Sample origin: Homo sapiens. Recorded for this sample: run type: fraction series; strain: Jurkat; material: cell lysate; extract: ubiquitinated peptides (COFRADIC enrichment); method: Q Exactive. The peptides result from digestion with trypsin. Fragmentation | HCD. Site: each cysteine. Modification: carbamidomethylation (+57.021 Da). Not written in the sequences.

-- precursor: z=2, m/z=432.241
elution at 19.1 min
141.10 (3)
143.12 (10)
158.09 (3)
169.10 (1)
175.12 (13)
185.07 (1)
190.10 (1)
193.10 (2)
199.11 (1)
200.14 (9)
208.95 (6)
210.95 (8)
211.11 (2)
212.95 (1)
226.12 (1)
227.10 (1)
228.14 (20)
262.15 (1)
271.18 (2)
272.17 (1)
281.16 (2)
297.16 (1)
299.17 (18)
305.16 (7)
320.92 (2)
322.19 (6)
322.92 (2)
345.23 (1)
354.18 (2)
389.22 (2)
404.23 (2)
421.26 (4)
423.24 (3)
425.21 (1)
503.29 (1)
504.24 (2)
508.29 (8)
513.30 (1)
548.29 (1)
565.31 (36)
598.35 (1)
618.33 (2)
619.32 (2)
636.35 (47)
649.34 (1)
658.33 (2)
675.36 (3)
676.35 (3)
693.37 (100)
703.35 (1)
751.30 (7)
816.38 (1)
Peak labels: y1 +R = 175.12, y2 +F = 322.19, y3 +V = 421.26, y4 +S = 508.29, y5 +G = 565.31, y6 +A = 636.35, y7 +G = 693.37, b2 +[+42.0106]-KG = 228.14, b3 +A = 299.17, y1-NH3 = 158.09, y2-NH3 = 305.16, y3-NH3 = 404.23, y5-NH3 = 548.29, y6-H2O = 618.33, y6-NH3 = 619.32, y7-H2O = 675.36, y7-NH3 = 676.35, b2-NH3 = 211.11, b3-H2O = 281.16, b5-H2O = 425.21, a1 = 143.12, a2 = 200.14, a3 = 271.18, prec-H2O 2+ = 423.24
Proposed peptides:
* [+42.0106]-KGAGSVFR (almost certain, 99%)
Modifications: acetylation on the N-terminus
Chemical formula: C38H62N12O11
Calculated mass: 862.4661 Da
Species: Homo sapiens
Neutral mass: 862.467 Da
Order taken from the database: none